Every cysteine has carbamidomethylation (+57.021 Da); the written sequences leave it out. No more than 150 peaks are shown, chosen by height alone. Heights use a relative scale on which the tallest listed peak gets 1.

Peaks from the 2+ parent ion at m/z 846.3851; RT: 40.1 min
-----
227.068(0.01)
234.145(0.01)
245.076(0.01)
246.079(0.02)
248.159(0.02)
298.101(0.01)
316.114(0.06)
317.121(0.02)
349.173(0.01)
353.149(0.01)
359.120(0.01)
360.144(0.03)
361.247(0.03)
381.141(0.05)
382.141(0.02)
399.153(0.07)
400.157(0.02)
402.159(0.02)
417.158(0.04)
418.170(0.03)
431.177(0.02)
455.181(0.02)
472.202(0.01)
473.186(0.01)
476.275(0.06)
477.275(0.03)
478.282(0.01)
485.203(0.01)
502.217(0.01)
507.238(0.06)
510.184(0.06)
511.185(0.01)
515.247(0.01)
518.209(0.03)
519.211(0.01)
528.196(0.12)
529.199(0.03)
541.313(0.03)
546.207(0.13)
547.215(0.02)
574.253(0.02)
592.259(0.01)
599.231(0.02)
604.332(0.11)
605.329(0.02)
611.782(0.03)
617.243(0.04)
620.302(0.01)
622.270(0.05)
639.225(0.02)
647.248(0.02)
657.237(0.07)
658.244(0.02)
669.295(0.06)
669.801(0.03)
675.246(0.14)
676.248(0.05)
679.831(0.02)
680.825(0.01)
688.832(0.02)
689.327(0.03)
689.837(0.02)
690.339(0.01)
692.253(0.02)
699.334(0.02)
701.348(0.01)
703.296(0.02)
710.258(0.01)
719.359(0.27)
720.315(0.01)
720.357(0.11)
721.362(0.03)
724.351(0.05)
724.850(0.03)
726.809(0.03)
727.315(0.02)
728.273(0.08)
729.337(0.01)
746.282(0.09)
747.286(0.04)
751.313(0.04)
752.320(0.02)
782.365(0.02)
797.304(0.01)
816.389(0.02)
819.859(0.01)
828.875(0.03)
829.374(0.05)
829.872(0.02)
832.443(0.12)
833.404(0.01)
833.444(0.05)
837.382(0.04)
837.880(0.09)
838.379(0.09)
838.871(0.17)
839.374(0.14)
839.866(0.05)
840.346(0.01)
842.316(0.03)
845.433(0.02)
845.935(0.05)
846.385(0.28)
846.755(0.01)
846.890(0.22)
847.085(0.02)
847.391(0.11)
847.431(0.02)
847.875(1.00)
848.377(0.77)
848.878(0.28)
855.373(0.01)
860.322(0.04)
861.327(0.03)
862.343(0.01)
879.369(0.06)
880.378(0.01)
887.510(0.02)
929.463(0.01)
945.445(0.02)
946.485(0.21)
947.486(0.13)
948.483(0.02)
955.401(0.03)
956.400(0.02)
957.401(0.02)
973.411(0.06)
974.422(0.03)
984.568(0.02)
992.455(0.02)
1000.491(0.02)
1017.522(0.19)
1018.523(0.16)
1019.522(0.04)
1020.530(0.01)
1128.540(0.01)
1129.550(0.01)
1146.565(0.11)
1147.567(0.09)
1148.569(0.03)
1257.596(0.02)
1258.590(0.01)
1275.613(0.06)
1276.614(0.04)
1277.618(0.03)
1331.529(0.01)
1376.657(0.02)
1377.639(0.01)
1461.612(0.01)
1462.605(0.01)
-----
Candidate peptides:
#1 EDATEEANIDQDITK | 99%
Intensity explained: 53% | Bond coverage: 12 of 14 | Measured neutral mass: 1690.756 Da | Residues whose order the peaks leave open: E1-D2, T14-K15
Peak assignments:
227.068,b2-H2O
245.076,b2
248.159,y2
298.101,b3-H2O
316.114,b3
317.121,b3 isotope
359.120,int(DQD)
361.247,y3
399.153,b4-H2O
400.157,b4-H2O isotope
417.158,b4
431.177,int(ATEE)
472.202,int(IDQD)
476.275,y4
477.275,y4 isotope
478.282,y4 2nd isotope
518.209,a5
519.211,a5 isotope
528.196,b5-H2O
529.199,b5-H2O isotope
546.207,b5
547.215,b5 isotope
604.332,y5
605.329,y5 isotope
657.237,b6-H2O
658.244,b6-H2O isotope
675.246,b6
676.248,b6 isotope
679.831,y12-H2O 2+
688.832,y12 2+
689.327,y12 2+ isotope
701.348,y6-H2O
719.359,y6
720.357,y6 isotope
721.362,y6 2nd isotope
724.351,y13 2+
724.850,y13 2+ isotope
728.273,b7-H2O
746.282,b7
747.286,b7 isotope
832.443,y7
833.444,y7 isotope
837.382,precursor-H2O 2+
837.880,precursor-NH3 2+
838.379,precursor-NH3 2+ isotope
842.316,b8-H2O
846.385,precursor 2+
846.890,precursor 2+ isotope
847.391,precursor 2+ 2nd isotope
860.322,b8
861.327,b8 isotope
929.463,y8-NH3
946.485,y8
947.486,y8 isotope
948.483,y8 2nd isotope
955.401,b9-H2O
956.400,b9-H2O isotope
957.401,b9-H2O 2nd isotope
973.411,b9
974.422,b9 isotope
1000.491,y9-NH3
1017.522,y9
1018.523,y9 isotope
1019.522,y9 2nd isotope
1020.530,y9 3rd isotope
1128.540,y10-H2O
1129.550,y10-H2O isotope
1146.565,y10
1147.567,y10 isotope
1148.569,y10 2nd isotope
1257.596,y11-H2O
1258.590,y11-H2O isotope
1275.613,y11
1276.614,y11 isotope
1277.618,y11 2nd isotope
1331.529,b12
1376.657,y12

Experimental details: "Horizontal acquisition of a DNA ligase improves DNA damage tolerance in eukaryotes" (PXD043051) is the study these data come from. Sample source (organism): Adineta vaga. Sample details: material: whole animal soluble protein extract. The enzyme used for digestion was trypsin. Instrument of acquisition: timsTOF Pro.